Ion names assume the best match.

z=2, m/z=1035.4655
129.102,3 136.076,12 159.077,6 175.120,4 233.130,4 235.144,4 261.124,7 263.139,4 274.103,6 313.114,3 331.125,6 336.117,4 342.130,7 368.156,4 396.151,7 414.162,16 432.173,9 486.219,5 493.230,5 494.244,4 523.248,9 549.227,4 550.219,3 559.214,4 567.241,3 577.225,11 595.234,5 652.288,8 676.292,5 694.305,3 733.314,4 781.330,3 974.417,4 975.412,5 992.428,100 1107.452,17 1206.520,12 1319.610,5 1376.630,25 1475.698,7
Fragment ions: 175.12 [y1]; 523.25 [y5]; 652.29 [y6]; 781.33 [y7]; 992.43 [y9]; 1107.45 [y10]; 1206.52 [y11]; 1319.61 [y12]; 1376.63 [y13]; 1475.70 [y14]; 159.08 [b2]; 432.17 [b5]; 595.23 [b6]; 694.31 [b7]; 974.42 [y9-H2O]; 414.16 [b5-H2O]; 577.23 [b6-H2O]; 676.29 [b7-H2O]; 733.31 [b8-H2O]; 567.24 [a6]; 235.14 [internal YV-CO]; 263.14 [internal YV]; 274.10 [internal TGD]; 331.13 [internal GTGD]; 336.12 [internal GDY]; 136.08 [Y immonium]; 975.41 [y9-H2O+i]
Possible sequences:
* TGTGDYVGLVDPNEESSSSR	firm, 99%
Mods: none
Calculated monoisotopic mass: 2068.9185 Da
Neutral mass: 2068.916 Da
Specificity: one end was not made by the enzyme

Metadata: Trypsin shaving of 1e9 conidia for 5 min at 37 C, filtered, acidified, dried; nanoLC (C18, 90 min gradient) on Q Exactive HF, Top15 DDA, positive mode. The sample: material: conidial surface peptides (trypsin shaving); medium: potato dextrose agar. The proteins had been digested by trypsin. The spectra were recorded on Q Exactive HF.